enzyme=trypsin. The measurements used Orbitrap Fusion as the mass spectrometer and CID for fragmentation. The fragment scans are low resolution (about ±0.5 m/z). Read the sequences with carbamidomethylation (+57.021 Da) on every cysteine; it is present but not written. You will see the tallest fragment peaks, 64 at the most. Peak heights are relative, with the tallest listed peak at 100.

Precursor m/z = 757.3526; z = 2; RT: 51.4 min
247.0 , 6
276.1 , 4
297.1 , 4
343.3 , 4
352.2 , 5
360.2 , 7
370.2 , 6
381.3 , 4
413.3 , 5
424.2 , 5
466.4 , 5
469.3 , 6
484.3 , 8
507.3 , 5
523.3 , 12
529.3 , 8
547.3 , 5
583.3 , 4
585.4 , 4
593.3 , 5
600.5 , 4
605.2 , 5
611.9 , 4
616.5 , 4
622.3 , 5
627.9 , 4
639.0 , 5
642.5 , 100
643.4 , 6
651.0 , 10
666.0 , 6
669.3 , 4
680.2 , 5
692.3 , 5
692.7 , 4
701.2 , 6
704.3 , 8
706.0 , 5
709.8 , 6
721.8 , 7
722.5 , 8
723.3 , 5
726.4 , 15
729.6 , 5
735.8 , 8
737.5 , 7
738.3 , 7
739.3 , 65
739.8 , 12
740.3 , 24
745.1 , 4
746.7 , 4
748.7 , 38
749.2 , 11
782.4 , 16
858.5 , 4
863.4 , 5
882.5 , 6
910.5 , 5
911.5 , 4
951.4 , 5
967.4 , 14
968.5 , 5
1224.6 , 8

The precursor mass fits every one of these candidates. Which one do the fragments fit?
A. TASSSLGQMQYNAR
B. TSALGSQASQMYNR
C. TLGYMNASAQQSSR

TASSSLGQMQYNAR (A). Matched fragment ions of the b and y series: 10 for A, 2 for B and 2 for C.

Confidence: very high, 99%
Interpreted peaks:
p-H2O++	748.7
y6	782.4
y8	967.4
y4	523.3
p-NH3++	749.2
b6-H2O	529.3
y8++	484.3
y3	360.2
y8 iso1	968.5
b6	547.3
b9	863.4
y7	910.5
y11++	627.9